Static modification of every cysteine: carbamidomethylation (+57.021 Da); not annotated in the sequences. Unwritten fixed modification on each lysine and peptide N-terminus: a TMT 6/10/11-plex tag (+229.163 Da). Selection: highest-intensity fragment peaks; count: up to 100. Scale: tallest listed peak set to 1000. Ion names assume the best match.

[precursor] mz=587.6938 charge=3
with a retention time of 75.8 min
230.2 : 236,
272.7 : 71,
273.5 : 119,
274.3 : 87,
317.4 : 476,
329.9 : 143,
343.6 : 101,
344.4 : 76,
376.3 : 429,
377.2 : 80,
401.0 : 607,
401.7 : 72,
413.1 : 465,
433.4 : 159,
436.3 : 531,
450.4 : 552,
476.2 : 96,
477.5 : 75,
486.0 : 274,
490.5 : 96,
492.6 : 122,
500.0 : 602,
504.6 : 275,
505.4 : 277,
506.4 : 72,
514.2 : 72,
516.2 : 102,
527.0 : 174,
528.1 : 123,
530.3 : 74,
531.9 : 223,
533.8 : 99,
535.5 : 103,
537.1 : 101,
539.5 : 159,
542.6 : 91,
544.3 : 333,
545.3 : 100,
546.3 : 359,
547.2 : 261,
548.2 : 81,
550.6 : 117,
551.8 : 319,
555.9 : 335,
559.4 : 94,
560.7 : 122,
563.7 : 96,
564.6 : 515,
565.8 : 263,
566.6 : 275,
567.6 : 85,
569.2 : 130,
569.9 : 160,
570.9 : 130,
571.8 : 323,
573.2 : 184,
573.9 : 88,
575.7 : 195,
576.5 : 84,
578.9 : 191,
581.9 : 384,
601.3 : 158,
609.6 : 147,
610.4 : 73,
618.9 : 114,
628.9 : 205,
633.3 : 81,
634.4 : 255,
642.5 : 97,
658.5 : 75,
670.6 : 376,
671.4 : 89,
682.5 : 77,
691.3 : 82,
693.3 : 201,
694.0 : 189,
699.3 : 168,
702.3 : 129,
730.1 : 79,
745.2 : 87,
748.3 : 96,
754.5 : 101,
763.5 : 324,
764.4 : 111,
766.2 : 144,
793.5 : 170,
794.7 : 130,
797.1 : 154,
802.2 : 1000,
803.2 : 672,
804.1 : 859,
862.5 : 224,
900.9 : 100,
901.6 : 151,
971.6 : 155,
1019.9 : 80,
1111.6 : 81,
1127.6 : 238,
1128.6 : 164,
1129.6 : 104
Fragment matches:
| m/z | ion |
|---|---|
| 376.3 | y1 +K |
| 505.4 | y2 +E |
| 634.4 | y3 +Q(deam) |
| 763.5 | y4 +E |
| 862.5 | y5 +V |
| 401.0 | b3++ +KVN |
| 450.4 | b4++ +V |
| 500.0 | b5++ +V |
| 564.6 | b6++ +E |
| 628.9 | b7++ +Q(deam) |
| 559.4 | a1 |
| 658.5 | a2 |
| 581.9 | parent-H2O+++ |
| 377.2 | y1 isotope |
| 506.4 | y2 isotope |
| 764.4 | y4 isotope |
Best candidate: KVNVVEQ(deam)EK 0.98
Formula: C70[13C]12H140N15[15N]3O23
Precursor error: -3.2 ppm
Bond coverage: 6 of 8
Precursor neutral mass: 1760.060 Da
Residues whose order the peaks leave open: K1-N3

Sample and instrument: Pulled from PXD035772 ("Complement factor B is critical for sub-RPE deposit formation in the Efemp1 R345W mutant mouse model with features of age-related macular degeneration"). Sample from Mus musculus. Digested with trypsin. The mass spectrometer used was Orbitrap Fusion Lumos, with CID as the fragmentation method. Fragment tolerance: 0.5 m/z.